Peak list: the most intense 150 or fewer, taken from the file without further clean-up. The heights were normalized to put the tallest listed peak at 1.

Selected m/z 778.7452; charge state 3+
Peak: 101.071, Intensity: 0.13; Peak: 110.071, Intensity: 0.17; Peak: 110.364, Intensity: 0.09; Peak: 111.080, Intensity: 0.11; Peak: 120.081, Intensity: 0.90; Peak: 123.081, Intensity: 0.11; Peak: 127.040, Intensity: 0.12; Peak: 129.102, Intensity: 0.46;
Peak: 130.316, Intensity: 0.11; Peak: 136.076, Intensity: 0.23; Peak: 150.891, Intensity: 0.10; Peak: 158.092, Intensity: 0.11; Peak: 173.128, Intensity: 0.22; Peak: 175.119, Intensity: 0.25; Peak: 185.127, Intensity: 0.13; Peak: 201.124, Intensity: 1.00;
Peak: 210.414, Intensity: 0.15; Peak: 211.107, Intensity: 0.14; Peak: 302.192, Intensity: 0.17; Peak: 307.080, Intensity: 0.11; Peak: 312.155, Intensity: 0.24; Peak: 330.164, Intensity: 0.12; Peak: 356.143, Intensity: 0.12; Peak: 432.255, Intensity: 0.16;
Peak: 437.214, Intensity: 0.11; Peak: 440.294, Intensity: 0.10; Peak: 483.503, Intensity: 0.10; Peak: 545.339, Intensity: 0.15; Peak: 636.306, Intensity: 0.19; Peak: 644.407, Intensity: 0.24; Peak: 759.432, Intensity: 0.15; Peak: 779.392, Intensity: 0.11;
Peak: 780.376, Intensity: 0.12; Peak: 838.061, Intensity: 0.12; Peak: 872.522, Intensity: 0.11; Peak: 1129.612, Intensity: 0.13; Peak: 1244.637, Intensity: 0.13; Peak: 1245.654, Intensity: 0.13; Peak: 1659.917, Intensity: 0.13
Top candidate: EVTVDSIFAKDEQIDVLGVTR
P(correct): 0.90
Modified residues: none
Molecular formula: C102H168N26O36
Calculated mass: 2333.2115 Da
Mass error: +1.0 ppm
Matched intensity: 53%
Bond coverage: 9 of 20
Taxon: Phaeodactylum tricornutum
Residues the ladder does not order: E1-T3, V4-K10, E12-Q13, G18-T20
Identified fragments: 201.124 [a2] | 120.081 [imm(F)] | 175.119 [y1] | 312.155 [b3-H2O] | 644.407 [y6] | 432.255 [y4] | 759.432 [y7] | 545.339 [y5] | 211.107 [b2-H2O] | 1129.612 [y10] | 1244.637 [y11] | 101.071 [imm(Q)] | 330.164 [b3] | 872.522 [y8] | 158.092 [y1-NH3]

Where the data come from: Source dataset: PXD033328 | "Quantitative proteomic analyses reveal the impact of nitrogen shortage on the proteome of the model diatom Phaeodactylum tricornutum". The sample under study is from Phaeodactylum tricornutum. 20 µg protein stacked in NuPAGE gel, in-gel trypsin digestion, tip-based strong cation exchange into 4 fractions, C18 desalting; nanoLC (Reprosil C18, 140 min gradient) on Q Exactive HF, data-dependent MS/MS. Enzyme: trypsin. Which instrument and fragmentation? Q Exactive HF and HCD.